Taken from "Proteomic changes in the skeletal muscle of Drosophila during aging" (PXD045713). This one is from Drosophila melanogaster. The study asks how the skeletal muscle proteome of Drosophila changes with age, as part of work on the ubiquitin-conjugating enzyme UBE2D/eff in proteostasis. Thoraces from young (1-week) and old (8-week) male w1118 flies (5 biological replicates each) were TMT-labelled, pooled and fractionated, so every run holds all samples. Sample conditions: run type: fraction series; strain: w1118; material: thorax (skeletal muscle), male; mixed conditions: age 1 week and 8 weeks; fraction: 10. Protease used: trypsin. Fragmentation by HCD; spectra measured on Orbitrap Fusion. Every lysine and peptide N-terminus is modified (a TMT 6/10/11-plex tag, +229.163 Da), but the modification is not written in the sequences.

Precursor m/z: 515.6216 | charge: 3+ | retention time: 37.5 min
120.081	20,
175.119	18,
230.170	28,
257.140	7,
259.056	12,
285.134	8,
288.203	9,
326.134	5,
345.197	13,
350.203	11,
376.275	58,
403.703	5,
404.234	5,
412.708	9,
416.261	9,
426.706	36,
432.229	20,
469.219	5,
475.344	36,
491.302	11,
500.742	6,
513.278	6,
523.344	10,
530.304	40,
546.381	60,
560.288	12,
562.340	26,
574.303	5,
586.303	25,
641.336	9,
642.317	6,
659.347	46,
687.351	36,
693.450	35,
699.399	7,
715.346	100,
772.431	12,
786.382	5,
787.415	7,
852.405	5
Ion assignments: y1+ at 376.275; y2+ at 475.344; y3+ at 546.381; y4+ at 693.450; b1+ at 345.197; b2+ at 432.229; b4+ at 586.303; b5+ at 715.346; b6+ at 852.405; b6++ at 426.706; a2+ at 404.234; a5+ at 687.351; HF-CO internal at 257.140; HF internal at 285.134; immonium F at 120.081; cleaved tag at 230.170
Candidate sequences:
1. DSPGEHFAVK (99%)
Calculated mass: 1543.8400 Da
Precursor error: +1.9 ppm
Backbone bonds with an ion: 8 of 9
Source protein: Calcium/calmodulin-dependent protein kinase type 1 (CaMKI, Q7JMV3)
Position in protein: 52-61
Measured neutral mass: 1543.843 Da